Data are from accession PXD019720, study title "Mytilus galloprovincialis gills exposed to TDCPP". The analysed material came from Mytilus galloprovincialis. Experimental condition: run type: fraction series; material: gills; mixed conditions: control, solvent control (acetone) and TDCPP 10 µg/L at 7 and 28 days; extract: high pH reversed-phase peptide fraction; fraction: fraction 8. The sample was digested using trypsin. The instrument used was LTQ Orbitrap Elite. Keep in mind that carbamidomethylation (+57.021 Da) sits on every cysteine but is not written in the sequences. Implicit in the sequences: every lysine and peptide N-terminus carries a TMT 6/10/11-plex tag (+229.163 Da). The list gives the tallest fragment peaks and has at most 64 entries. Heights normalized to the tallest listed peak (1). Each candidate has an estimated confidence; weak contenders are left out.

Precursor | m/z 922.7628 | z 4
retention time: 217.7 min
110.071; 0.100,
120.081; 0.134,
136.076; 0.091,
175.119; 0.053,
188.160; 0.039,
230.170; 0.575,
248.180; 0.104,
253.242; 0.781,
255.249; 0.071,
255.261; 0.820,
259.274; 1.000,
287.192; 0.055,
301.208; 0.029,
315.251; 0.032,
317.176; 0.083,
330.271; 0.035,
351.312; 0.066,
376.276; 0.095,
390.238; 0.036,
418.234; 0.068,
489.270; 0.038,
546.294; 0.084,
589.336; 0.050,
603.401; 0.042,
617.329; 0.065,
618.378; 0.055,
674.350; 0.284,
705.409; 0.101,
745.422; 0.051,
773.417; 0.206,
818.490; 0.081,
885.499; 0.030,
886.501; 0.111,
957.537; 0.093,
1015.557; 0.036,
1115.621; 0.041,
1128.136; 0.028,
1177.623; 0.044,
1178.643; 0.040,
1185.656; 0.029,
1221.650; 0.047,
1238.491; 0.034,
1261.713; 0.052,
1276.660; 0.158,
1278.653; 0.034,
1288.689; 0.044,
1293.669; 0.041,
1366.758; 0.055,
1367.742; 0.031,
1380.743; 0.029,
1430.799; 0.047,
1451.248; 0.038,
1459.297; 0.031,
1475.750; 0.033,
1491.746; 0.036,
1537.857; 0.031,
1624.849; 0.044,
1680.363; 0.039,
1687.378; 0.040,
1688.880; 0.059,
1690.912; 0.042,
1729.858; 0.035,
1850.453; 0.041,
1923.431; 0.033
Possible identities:
1. GMAGAGVLAGFDKFQELYITWRISQNK, 99%
Matched intensity: 37%; Backbone bonds with an ion: 16 of 26; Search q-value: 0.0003; Species: Mytilus galloprovincialis; Observed mass: 3687.022 Da; Order not shown by the fragments: G10-D12, K13-L17, Y18-I19, T20-R22, Q25-N26
Fragment ions:
- 376.276: y1
- 618.378: y3
- 705.409: y4
- 818.490: y5
- 1261.713: y8
- 1537.857: y10
- 287.192: b1
- 418.234: b2
- 489.270: b3
- 546.294: b4
- 617.329: b5
- 674.350: b6
- 773.417: b7
- 886.501: b8
- 957.537: b9
- 1276.660: b12
- 390.238: a2
- 589.336: a5
- 745.422: a7
- 120.081: imm(F)
- 136.076: imm(Y)
- 230.170: tag ion